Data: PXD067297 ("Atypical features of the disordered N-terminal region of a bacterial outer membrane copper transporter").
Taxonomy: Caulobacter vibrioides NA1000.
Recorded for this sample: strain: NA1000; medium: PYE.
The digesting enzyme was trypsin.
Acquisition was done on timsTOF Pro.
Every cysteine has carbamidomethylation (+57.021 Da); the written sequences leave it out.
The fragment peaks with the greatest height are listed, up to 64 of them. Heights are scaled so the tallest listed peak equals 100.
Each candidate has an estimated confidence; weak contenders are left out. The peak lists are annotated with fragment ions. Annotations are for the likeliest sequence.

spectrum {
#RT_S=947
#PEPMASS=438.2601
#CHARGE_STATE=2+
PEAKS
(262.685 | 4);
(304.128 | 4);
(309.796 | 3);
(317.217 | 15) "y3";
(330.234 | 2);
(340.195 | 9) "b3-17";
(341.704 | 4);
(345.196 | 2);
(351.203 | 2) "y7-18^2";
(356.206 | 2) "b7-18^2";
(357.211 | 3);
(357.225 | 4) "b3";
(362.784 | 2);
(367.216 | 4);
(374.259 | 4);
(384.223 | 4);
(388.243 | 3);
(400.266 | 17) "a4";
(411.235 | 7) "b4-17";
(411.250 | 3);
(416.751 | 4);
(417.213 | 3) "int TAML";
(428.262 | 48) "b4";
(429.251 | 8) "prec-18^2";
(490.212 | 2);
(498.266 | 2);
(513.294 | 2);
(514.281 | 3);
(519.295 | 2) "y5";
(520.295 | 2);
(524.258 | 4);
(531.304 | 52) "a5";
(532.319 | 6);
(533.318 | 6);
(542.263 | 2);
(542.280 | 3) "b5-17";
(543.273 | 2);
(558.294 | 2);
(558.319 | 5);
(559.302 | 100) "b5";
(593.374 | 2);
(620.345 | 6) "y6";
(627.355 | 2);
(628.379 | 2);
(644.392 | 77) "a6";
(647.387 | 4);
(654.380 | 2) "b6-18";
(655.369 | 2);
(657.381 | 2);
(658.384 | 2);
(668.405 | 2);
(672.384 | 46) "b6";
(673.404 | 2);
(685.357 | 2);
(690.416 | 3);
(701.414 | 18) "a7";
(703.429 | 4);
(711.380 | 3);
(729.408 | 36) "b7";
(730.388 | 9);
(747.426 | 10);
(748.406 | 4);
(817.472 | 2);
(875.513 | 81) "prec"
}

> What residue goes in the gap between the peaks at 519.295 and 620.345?
The match is threonine (T): gap 101.050, residue mass 101.048.

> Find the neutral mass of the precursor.
M = (m/z − 1.00728) × 2 = 874.506 Da.

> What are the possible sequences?
RVTAMLGK
Confidence: 0.99

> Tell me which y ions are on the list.
y3, y5 and y6.

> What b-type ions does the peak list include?
b3, b4, b5, b6 and b7.